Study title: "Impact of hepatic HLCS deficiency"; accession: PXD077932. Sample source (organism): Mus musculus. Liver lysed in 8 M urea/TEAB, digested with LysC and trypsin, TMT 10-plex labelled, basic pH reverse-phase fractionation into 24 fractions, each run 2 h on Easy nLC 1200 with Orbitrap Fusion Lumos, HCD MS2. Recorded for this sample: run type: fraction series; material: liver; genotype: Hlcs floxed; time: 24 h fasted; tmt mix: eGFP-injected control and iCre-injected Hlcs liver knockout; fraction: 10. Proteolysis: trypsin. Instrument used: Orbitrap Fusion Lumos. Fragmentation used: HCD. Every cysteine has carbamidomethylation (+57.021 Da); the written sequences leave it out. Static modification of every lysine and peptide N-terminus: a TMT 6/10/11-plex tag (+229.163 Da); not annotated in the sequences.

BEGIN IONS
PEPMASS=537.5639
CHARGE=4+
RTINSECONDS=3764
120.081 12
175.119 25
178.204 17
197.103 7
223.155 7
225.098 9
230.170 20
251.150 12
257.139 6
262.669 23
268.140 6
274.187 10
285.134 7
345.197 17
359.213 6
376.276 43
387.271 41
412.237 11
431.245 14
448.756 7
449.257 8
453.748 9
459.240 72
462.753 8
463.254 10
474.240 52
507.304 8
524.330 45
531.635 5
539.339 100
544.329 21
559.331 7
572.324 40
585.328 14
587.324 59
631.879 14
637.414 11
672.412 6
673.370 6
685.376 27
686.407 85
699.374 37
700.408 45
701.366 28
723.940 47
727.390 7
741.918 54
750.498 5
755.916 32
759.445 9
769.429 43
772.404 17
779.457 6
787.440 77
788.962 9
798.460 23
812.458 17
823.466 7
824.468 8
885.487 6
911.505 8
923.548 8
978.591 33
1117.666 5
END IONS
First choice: DNLEALQRPMLLHLVR
Certainty: 0.99
Theoretical neutral mass: 2146.2248 Da
Share of listed intensity explained: 45%
Bonds covered: 13 of 15
From protein: Microsomal triglyceride transfer protein large subunit (Mttp, O08601)
Position in protein: 114-129
Residues whose order the peaks leave open: Q7-R8, P9-M10
Marked peaks: b2 at 459.240, y12++ at 723.940, y4 at 524.330, y3 at 387.271, b3 at 572.324, b10++ at 699.374, y8 at 978.591, b11++ at 755.916, b4 at 701.366, y1 at 175.119, y4++ at 262.669, a3 at 544.329, whole tag at 230.170, b1 at 345.197, b12++ at 812.458, b5 at 772.404, y10++ at 631.879, b8++ at 585.328, a2 at 431.245, int LH at 251.150, y5 at 637.414, y2 at 274.187, y4-NH3 at 507.304, y9-NH3++ at 559.331, int LH-CO at 223.155, b6 at 885.487, a4 at 673.370, y13-H2O++ at 779.457, y9-NH3 at 1117.666, y6 at 750.498